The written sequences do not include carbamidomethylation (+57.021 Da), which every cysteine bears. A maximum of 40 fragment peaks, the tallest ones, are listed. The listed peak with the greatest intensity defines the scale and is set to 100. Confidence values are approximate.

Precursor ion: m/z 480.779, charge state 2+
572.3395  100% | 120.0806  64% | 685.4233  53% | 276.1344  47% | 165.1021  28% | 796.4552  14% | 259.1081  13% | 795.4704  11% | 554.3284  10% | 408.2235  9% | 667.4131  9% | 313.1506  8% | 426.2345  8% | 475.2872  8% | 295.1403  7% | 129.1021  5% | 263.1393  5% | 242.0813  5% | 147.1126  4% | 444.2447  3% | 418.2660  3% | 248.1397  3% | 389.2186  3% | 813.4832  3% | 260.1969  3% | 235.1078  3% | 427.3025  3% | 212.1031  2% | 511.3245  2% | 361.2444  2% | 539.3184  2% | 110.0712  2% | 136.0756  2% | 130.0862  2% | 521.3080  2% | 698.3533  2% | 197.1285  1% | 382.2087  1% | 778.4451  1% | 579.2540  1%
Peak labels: 120.0806 (F immonium), 129.1021 (y1-H2O), 130.0862 (y1-NH3), 147.1126 (y1), 212.1031 (int PGG), 248.1397 (a2), 259.1081 (b2-NH3), 260.1969 (y2), 276.1344 (b2), 313.1506 (int PGGT), 361.2444 (y3), 389.2186 (b3), 418.2660 (y4), 426.2345 (int PGGTL), 475.2872 (y5), 554.3284 (y6-H2O), 572.3395 (y6), 667.4131 (y7-H2O), 685.4233 (y7), 795.4704 (y8-H2O), 796.4552 (y8-NH3), 813.4832 (y8)
Rank 1: FQLPGGTLK
Conf.: 0.99
Alternative assignments: -
Modified residues: none | Molecular formula: C45H73N11O12 | Theoretical neutral mass: 959.5440 Da | Explained intensity: 82% | Neutral mass: 959.543 Da | Residues whose order the peaks leave open: none

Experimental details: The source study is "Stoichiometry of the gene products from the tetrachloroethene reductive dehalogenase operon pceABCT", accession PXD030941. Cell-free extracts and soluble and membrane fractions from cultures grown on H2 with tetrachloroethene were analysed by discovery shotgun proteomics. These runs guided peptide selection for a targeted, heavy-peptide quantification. Proteolytic enzyme: trypsin. The instrument used was Orbitrap Exploris 480.